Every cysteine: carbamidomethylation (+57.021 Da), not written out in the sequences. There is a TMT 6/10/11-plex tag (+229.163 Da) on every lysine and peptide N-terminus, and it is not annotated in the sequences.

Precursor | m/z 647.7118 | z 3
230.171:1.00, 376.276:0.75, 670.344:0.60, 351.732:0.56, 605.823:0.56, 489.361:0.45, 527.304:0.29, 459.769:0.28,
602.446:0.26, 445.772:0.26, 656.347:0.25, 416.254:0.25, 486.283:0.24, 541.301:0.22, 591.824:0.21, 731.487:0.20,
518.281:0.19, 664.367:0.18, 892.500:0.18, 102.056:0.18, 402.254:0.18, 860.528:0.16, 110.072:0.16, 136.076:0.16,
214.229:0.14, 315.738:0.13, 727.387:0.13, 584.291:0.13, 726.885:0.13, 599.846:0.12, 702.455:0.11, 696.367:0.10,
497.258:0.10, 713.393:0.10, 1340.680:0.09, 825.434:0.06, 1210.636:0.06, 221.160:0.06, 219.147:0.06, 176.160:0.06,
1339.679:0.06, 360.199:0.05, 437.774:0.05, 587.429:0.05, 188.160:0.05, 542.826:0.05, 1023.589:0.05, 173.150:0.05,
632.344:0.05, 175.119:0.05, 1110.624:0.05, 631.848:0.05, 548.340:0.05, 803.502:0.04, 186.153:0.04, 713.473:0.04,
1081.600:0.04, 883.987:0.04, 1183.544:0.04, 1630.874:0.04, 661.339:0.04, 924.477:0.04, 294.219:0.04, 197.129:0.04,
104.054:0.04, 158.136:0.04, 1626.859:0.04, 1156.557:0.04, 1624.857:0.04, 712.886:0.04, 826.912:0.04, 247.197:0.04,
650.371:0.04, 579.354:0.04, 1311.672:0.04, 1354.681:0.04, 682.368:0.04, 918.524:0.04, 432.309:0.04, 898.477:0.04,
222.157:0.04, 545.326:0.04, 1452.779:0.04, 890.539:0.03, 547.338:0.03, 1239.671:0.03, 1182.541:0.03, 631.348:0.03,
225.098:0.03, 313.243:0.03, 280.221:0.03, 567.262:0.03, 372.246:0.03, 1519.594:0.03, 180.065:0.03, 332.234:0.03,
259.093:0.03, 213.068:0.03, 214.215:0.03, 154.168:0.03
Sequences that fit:
1. KDESYEELLK: firm, 99%
PTMs: only the fixed ones; Monoisotopic mass: 1940.1075 Da; Matched intensity: 56%; Bonds covered: 9 of 9; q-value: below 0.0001; Protein match: Titin (Ttn, A2ASS6); Protein's organism: Mus musculus; Precursor neutral mass: 1940.114 Da
Ion assignments:
* 230.171 = cleaved tag
* 376.276 = y1
* 670.344 = b7²⁺
* 351.732 = b2²⁺
* 605.823 = b6²⁺
* 489.361 = y2
* 459.769 = b4²⁺
* 602.446 = y3
* 416.254 = b3²⁺
* 541.301 = b5²⁺
* 731.487 = y4
* 102.056 = Imm-E
* 860.528 = y5
* 136.076 = Imm-Y
* 727.387 = b8²⁺ isotope
* 726.885 = b8²⁺
* 702.455 = b2
* 1210.636 = b6
* 1339.679 = b7
* 587.429 = b1
* 1023.589 = y6
* 1110.624 = y7
* 803.502 = a3
* 713.473 = y4-H2O
* 1081.600 = b5
* 661.339 = b7-H2O²⁺
* 294.219 = b1²⁺
* 918.524 = b4
* 890.539 = a4
* 1239.671 = y8
* 259.093 = int. EE

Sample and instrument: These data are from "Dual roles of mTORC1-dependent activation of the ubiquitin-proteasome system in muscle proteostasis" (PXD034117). The sample originates from Mus musculus. The sample: material: skeletal muscle. The proteins were cleaved with trypsin. Spectra from Q Exactive HF.